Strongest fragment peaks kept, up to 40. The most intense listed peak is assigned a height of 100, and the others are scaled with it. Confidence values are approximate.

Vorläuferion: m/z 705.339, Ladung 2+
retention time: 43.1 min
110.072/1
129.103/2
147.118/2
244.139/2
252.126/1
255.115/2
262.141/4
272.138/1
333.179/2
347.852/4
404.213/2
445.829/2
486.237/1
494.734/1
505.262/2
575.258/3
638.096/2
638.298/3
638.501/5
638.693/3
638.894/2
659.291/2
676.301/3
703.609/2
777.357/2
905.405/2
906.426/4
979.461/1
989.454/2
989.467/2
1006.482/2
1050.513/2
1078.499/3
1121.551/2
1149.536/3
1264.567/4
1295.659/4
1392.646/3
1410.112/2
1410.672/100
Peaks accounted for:
129.103,y1-H2O
244.139,a2
262.141,y2
272.138,b2
333.179,y3
404.213,y4
494.734,b9-H2O²⁺
505.262,y5
575.258,b5
659.291,b6-NH3
676.301,b6
777.357,b7
905.405,b8
989.454,b9-NH3
1006.482,b9
Rank 1: DRTMATTQTAADK
Conf.: secure, 99%
Mods: none
Elemental formula: C55H96N18O23S
Explained intensity: 17%
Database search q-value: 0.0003
Neutral mass: 1408.663 Da
Stretches of unproven order: D1-R2, T3-A5, D12-K13

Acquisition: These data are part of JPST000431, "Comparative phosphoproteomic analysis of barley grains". The sample: organism: Hordeum vulgare; material: seed embryo; extract: phosphopeptide enrichment (HAMMOC). Proteolytic enzyme: trypsin. Spectrometer: TripleTOF 5600.